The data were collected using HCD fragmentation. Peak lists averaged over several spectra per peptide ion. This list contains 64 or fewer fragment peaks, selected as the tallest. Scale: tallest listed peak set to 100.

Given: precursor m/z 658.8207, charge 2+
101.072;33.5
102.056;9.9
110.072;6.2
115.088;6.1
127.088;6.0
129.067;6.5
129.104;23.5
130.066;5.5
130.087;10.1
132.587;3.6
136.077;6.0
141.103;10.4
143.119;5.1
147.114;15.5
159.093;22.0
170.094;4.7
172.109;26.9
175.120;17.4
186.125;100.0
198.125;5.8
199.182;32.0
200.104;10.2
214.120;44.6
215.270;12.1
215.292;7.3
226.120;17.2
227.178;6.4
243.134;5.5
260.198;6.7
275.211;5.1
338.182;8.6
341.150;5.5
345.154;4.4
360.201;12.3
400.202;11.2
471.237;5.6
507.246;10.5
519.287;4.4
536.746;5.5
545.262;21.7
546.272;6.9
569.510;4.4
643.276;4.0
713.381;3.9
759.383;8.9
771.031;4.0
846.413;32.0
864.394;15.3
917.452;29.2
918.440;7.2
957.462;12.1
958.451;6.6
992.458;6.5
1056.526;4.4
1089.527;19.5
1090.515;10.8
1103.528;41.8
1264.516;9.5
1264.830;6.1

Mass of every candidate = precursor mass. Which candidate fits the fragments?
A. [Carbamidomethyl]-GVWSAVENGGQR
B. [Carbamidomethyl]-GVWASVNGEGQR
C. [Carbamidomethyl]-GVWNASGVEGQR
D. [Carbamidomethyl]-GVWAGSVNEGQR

It is B, [Carbamidomethyl]-GVWASVNGEGQR. Series b and y, matched ions: 8 for A, 11 for B, 7 for C and 9 for D.

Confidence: near certain
What each peak is: 175.120 y1, 360.201 y3, 546.272 y5, 759.383 y7, 846.413 y8, 917.452 y9, 1103.528 y10, 214.120 b2, 400.202 b3, 471.237 b4, 957.462 b9, 643.276 y6-NH3, 186.125 a2, 345.154 int(WAS), 101.072 imm. Q, 102.056 imm. E, 159.093 imm. W, 918.440 y9+i, 958.451 b9+i